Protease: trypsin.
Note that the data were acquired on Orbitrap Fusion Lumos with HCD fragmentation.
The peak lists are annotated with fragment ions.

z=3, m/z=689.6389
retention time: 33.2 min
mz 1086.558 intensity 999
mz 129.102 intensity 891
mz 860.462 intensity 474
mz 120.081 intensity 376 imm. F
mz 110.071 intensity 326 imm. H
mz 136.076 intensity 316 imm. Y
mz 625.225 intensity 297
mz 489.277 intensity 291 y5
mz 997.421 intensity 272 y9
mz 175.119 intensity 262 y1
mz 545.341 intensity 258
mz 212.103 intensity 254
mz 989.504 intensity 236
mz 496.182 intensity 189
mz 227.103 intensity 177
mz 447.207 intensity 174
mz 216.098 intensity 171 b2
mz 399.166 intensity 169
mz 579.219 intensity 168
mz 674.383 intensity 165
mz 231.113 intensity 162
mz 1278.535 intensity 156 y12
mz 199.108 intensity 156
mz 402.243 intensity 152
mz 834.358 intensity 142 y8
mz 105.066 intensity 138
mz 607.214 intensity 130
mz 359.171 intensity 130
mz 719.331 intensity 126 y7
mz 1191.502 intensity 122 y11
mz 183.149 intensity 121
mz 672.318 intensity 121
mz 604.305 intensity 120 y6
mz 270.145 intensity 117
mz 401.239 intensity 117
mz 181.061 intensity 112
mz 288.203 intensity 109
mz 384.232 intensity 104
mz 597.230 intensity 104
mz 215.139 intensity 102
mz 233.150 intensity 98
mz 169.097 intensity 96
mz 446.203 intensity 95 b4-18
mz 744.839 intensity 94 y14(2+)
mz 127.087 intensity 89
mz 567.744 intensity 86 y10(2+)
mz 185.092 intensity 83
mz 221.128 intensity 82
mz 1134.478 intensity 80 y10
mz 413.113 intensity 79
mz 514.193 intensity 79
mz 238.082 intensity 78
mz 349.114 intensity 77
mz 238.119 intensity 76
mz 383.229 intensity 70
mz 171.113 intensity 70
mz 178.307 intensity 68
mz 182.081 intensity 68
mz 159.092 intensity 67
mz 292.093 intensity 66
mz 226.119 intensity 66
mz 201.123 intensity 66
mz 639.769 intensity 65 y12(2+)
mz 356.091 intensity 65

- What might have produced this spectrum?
  SQTFDPLSGHYDDDGVSAR
Estimated probability: 99%

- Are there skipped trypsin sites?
  None present.